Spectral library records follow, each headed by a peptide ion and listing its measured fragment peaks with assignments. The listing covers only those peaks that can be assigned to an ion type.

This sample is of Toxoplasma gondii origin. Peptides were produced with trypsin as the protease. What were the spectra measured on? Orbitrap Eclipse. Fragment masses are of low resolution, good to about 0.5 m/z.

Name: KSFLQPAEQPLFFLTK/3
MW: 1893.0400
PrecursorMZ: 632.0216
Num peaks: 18
120.07 477 Imm-F
129.17 338 y1-H2O+
199.19 175 b2-NH3+
351.31 286 b6++
433.42 303 y7++
476.33 162 b4+
587.39 357 b5-NH3+
588.34 164 b5-NH3+ 13C
604.42 968 b5+
605.38 254 b5+ 13C
655.43 324 y5+
768.61 252 y6+
772.58 303 b7+
773.41 189 b7+ 13C
865.63 999 y7+
866.68 483 y7+ 13C
901.62 330 b8+
902.54 160 b8+ 13C
Estimated probability: 99%

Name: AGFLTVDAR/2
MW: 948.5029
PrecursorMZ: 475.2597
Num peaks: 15
86.16 685 Imm-L/I
101.10 130 a2+
120.07 999 Imm-F
129.08 320 b2+
157.18 96 y1-H2O+
175.10 182 y1+
246.18 383 y2+
258.13 280 b3-H2O+
276.16 282 b3+
460.34 249 y4+
461.40 83 y4+ 13C
561.34 751 y5+
562.40 176 y5+ 13C
674.47 315 y6+
675.51 102 y6+ 13C
Estimated probability: 99%

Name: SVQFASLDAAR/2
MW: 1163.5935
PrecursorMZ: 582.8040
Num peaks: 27
86.12 132 Imm-L/I
120.06 77 Imm-F
157.20 43 y1-H2O+
159.10 746 a2+
175.15 91 y1+
187.10 340 b2+
228.17 53 y2-H2O+
246.17 60 y2+
315.22 268 b3+
317.22 289 y3+
432.28 285 y4+
433.18 62 y4+ 13C
462.28 95 b4+
480.97 734 y9-H2O++
545.34 252 y5+
546.31 61 y5+ 13C
632.42 608 y6+
633.45 162 y6+ 13C
685.43 50 y7-H2O+
703.46 852 y7+
704.48 262 y7+ 13C
850.53 999 y8+
851.53 342 y8+ 13C
961.57 162 y9-NH3+
962.55 96 y9-NH3+ 13C
978.60 357 y9+
979.60 169 y9+ 13C
Estimated probability: 99%